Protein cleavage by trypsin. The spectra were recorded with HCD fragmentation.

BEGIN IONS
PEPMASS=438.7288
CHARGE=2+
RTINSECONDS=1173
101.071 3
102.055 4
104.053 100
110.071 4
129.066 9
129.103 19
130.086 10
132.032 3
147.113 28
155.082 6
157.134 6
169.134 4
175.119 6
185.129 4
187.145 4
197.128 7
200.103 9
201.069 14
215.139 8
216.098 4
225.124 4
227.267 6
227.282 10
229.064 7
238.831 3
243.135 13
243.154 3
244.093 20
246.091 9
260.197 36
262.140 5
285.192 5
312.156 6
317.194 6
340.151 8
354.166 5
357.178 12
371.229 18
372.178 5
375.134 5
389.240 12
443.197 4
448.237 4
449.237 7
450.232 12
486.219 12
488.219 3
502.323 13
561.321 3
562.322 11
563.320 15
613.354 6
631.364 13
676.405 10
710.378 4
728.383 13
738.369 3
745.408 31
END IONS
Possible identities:
1. MNIEELK	55%
2. MNEIELK	40%
Two adjacent residues could be the other way round.
Observed mass: 875.443 Da
Fragment annotation, assuming the first: 102.06 [immonium E]; 104.05 [immonium M]; 129.10 [y1-H2O]; 130.09 [y1-NH3]; 147.11 [y1]; 215.14 [int(IE-CO)]; 225.12 [int(IE-H2O)]; 229.06 [b2-NH3]; 243.14 [int(IE)]; 246.09 [b2]; 260.20 [y2]; 354.17 [int(IEE-H2O)]; 357.18 [int(NIE)]; 371.23 [y3-H2O]; 372.18 [int(IEE)]; 389.24 [y3]; 486.22 [int(NIEE)]; 488.22 [b4]; 613.35 [y5-H2O]; 631.36 [y5]; 728.38 [y6-NH3]; 745.41 [y6]
Another precursor seems to contribute: AGALIMAAR, charge 2, m/z 437.25; its peaks: 129.07 [b2]; 175.12 [y1]; 200.10 [b3]; 317.19 [y3]; 448.24 [y4]; 561.32 [y5]